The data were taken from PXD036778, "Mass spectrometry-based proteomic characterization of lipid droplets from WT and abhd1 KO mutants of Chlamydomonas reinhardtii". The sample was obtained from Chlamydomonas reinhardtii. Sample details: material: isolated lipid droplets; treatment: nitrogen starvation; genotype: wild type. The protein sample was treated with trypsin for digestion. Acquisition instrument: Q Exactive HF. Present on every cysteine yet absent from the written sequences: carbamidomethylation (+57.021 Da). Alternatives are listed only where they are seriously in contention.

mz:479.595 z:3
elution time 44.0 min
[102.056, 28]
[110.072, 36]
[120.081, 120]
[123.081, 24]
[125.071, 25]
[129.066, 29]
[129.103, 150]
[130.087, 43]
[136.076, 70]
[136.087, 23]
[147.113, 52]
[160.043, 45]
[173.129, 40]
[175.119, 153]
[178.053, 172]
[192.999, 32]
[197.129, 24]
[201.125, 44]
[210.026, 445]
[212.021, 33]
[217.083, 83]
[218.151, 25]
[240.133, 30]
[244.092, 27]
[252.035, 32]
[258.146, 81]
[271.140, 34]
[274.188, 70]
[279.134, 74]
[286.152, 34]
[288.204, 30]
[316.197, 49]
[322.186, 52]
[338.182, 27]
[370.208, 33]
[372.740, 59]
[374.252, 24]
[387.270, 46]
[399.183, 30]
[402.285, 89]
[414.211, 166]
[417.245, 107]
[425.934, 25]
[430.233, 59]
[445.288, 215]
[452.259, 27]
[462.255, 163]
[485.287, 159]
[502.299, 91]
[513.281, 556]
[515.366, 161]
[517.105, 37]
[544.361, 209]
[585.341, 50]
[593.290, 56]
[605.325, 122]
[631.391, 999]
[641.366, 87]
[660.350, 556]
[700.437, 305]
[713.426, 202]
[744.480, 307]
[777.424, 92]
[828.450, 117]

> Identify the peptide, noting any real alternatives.
ERQVFM(+15.99)DLVRK
How sure: 99%

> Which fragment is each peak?
* 102.056 = a1
* 120.081 = imm F
* 129.103 = y1-H2O
* 130.087 = y1-NH3
* 147.113 = y1
* 286.152 = b2
* 402.285 = y3
* 414.211 = b3
* 485.287 = a4
* 513.281 = b4
* 515.366 = y4
* 660.350 = b5
* 777.424 = y6

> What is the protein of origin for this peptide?
Mitochondrial proton/calcium exchanger protein (CHLRE_15g639150v5, A0A2K3CWS2), residues 732 to 742.

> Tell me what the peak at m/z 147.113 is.
That peak, m/z 147.113, is y1: the last residue (K), charge 1+.

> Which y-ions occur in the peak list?
y1, y3, y4 and y6.

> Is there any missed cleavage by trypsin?
2, on the C-terminal side of R2 and R10.